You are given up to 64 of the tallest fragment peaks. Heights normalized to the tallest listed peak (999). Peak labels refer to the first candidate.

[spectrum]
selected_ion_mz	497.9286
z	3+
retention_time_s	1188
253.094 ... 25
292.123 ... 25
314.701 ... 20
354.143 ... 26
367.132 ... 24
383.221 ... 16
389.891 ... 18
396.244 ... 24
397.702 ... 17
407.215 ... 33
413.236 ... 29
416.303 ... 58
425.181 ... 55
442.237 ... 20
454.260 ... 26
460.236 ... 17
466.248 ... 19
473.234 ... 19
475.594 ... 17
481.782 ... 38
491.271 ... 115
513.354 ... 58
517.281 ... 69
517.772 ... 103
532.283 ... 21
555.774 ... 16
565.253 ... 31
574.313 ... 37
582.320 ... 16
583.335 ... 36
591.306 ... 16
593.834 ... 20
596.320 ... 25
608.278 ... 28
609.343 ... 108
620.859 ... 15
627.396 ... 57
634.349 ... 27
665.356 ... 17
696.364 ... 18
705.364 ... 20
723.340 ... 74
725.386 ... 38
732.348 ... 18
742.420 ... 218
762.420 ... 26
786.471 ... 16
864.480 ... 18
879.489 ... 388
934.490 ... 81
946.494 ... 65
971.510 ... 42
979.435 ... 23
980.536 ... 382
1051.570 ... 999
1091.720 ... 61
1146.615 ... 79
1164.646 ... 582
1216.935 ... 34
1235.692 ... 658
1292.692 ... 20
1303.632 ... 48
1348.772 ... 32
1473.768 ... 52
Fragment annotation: none
Shortlist: unknown
Measured neutral mass: 1490.764 Da

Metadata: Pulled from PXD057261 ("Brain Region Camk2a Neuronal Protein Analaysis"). This sample is of Mus musculus origin. Sample conditions: extract: BONCAT-labelled protein enrichment (DBCO beads). Protein digestion was performed with trypsin. Spectrometer: timsTOF Pro.